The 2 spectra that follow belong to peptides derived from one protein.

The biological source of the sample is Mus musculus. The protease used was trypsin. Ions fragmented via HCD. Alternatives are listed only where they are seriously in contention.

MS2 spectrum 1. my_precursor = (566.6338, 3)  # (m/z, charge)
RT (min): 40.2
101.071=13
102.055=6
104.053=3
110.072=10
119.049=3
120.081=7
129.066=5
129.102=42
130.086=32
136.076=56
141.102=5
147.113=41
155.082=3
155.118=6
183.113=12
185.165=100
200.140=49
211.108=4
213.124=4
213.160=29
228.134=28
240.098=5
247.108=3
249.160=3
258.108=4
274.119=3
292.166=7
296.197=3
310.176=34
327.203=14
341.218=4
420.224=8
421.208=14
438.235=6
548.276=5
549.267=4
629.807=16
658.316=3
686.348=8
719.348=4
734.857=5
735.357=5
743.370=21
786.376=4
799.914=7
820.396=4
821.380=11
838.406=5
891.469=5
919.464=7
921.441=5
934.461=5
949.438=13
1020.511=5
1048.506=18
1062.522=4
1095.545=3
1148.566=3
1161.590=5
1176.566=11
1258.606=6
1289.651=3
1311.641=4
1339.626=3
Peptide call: VLNIYGRDTVEQYK - 0.99
Peak labels: 101.071 [imm Q], 102.055 [imm E], 129.102 [y1-H2O], 130.086 [y1-NH3], 136.076 [imm Y], 147.113 [y1], 185.165 [a2], 200.140 [internal-LN-CO], 211.108 [y3-NH3++], 213.160 [b2], 228.134 [internal-LN], 240.098 [internal-EQ-H2O], 258.108 [internal-EQ], 292.166 [y2-H2O], 310.176 [y2], 327.203 [b3], 341.218 [internal-LNI], 420.224 [y3-H2O], 421.208 [y3-NH3], 438.235 [y3], 548.276 [y9++], 549.267 [y4-H2O], 629.807 [y10++], 686.348 [y11++], 734.857 [y12-NH3++], 735.357 [y12-NH3++ M+1], 743.370 [y12++], 799.914 [y13++], 1020.511 [y8-H2O], 1095.545 [y9], 1258.606 [y10]

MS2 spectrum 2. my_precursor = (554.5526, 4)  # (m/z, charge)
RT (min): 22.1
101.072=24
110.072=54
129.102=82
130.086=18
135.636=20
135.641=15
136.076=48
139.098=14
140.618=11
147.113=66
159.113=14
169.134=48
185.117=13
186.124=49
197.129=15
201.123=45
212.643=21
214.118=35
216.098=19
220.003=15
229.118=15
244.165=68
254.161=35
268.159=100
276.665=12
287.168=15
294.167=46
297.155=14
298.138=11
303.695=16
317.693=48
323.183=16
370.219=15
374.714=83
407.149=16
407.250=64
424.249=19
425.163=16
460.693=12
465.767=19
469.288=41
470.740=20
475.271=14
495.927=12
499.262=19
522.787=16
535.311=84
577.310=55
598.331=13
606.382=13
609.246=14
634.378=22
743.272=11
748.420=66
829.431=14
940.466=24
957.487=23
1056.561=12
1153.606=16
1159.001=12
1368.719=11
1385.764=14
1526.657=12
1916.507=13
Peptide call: RHLQVNVTNPVQC[Carbamidomethyl]SLHGKK - 0.99
Peak labels: 101.072 [imm Q], 110.072 [imm H], 129.102 [y1-H2O], 130.086 [y1-NH3], 147.113 [y1], 169.134 [internal-PV-CO], 186.124 [internal-GK], 197.129 [internal-PV], 201.123 [internal-VT], 214.118 [internal-VN], 216.098 [internal-TN], 268.159 [b4++], 294.167 [b2], 317.693 [b5++], 323.183 [internal-HGK], 374.714 [b6++], 407.250 [b3], 424.249 [b7++], 465.767 [b8-H2O++], 469.288 [y4], 470.740 [y8-NH3++], 522.787 [b9-H2O++], 535.311 [b4], 577.310 [y10++], 606.382 [a5], 634.378 [b5], 748.420 [b6], 829.431 [y7], 940.466 [y8-NH3], 957.487 [y8], 1056.561 [y9], 1153.606 [y10]

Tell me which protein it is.
Unconventional myosin-Id (Myo1d, Q5SYD0).

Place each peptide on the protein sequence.
VLNIYGRDTVEQYK (54-67), RHLQVNVTNPVQCSLHGKK (958-976).

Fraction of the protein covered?
33 of 1006 residues; coverage 3%.